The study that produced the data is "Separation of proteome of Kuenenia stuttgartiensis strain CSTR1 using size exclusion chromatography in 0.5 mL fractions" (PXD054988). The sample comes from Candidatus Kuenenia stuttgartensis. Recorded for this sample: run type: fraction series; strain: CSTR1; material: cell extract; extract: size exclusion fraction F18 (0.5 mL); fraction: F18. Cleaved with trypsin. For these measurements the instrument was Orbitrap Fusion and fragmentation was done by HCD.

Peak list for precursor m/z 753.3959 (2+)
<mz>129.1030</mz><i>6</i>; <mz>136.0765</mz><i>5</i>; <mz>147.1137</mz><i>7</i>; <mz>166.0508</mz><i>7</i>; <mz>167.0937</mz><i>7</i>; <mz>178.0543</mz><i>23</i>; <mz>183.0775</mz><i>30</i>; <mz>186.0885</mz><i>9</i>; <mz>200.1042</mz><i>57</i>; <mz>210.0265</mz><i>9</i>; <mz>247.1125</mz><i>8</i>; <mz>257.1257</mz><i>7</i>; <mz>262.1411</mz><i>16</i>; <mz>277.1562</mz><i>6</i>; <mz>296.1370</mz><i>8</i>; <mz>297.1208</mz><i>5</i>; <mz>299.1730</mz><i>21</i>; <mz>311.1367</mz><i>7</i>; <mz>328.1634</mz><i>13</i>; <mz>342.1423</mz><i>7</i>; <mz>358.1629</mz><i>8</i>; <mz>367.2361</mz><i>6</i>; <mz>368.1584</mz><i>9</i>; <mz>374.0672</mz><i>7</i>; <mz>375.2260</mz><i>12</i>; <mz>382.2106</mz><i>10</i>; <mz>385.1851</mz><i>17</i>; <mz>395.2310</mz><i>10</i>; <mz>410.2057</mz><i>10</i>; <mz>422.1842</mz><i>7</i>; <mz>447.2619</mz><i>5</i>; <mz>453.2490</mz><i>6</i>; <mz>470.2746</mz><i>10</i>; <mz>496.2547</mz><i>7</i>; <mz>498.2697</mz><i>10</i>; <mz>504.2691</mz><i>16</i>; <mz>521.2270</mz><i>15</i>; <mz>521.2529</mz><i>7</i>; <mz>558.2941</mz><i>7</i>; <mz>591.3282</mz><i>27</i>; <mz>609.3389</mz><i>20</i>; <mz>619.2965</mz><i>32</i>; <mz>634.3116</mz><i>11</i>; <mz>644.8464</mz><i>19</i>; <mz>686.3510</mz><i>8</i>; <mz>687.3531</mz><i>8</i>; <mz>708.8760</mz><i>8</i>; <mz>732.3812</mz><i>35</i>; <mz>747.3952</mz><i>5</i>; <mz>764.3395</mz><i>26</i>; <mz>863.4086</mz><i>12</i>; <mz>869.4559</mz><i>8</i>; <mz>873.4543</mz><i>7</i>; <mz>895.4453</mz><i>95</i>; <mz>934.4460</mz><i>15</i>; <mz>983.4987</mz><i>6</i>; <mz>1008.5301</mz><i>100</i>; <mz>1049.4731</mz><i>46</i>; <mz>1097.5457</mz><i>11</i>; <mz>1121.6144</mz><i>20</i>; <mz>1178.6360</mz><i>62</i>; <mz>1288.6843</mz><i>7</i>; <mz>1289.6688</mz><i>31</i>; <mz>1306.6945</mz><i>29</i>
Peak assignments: 147.1137: y1, 262.1411: y2, 375.2260: y3, 504.2691: y4, 619.2965: y5, 732.3812: y6, 895.4453: y7, 1008.5301: y8, 1121.6144: y9, 1178.6360: y10, 1306.6945: y11, 200.1042: b2, 328.1634: b3, 385.1851: b4, 498.2697: b5, 129.1030: y1-H2O, 496.2547: y8-NH3++, 1288.6843: y11-H2O, 1289.6688: y11-NH3, 644.8464: y11-H2O++, 708.8760: y12-H2O++, 183.0775: b2-NH3, 311.1367: b3-NH3, 368.1584: b4-NH3, 470.2746: a5, 186.0885: internal QG, 257.1257: internal QQ, 277.1562: internal IY, 299.1730: internal QGI, 358.1629: internal IDE, 447.2619: internal GIIY, 521.2270: internal YIDE, 136.0765: imm. Y
Possible identities:
  AQQGIIYIDEIDK 99%
Modified residues: none | Elemental formula: C67H108N16O23 | Calculated mass: 1504.7773 Da | Mass error: -0.1 ppm | Explained intensity: 67% | Bond coverage: 11 of 12 | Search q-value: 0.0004 | Neutral mass: 1504.777 Da | Stretches of unproven order: A1-Q2